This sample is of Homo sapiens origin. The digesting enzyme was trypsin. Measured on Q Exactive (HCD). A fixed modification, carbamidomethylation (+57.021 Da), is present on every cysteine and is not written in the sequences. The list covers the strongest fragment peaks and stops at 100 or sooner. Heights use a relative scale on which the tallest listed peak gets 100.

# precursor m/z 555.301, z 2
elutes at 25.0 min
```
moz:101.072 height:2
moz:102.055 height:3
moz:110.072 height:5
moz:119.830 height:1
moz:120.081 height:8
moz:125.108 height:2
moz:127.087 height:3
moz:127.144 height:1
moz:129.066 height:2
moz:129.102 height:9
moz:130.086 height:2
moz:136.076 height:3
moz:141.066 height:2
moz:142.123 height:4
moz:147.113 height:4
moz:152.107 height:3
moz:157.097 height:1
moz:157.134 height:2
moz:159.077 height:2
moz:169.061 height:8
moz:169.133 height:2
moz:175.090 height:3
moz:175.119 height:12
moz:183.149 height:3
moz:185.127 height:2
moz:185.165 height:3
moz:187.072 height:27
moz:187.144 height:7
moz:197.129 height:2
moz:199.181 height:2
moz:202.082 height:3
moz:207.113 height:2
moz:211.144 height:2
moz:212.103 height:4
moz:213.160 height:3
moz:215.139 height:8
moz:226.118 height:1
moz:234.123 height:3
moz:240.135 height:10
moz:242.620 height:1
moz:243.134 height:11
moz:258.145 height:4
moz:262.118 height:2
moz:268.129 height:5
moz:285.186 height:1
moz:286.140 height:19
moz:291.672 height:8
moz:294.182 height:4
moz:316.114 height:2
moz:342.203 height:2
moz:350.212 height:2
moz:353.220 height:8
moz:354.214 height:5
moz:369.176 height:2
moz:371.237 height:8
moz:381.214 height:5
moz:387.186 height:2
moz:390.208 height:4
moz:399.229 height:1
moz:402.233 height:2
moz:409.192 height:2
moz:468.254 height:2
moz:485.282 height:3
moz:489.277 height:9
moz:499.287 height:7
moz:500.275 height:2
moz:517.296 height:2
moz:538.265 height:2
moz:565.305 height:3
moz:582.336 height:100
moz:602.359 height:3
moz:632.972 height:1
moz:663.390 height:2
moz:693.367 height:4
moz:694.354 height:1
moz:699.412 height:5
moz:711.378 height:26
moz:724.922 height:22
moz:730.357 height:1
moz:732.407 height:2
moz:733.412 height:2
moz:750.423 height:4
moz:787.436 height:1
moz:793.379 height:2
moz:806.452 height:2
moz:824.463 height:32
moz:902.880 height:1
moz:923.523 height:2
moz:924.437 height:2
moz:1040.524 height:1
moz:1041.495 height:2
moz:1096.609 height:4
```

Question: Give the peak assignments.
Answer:
  102.055 a1
  129.102 internal-GV-CO
  157.097 internal-GV
  159.077 a2
  169.061 b2-H2O
  169.133 internal-PV-CO
  175.119 y1
  185.165 internal-VL-CO
  187.072 b2
  197.129 internal-PV
  212.103 internal-PN
  213.160 internal-VL
  215.139 internal-LE-CO
  243.134 internal-LE
  258.145 a3
  268.129 b3-H2O
  286.140 b3
  291.672 y5 2+
  342.203 internal-VLE
  354.214 y3-NH3
  371.237 y3
  381.214 b4-H2O
  468.254 y4-NH3
  485.282 y4
  565.305 y5-NH3
  582.336 y5
  693.367 y6-H2O
  694.354 y6-NH3
  711.378 y6
  806.452 y7-H2O
  824.463 y7
  923.523 y8

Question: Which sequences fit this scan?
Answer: EGVLEPNPVR
ID confidence: very strong, 99%

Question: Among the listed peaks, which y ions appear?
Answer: y1, y3, y4, y5, y6, y7 and y8.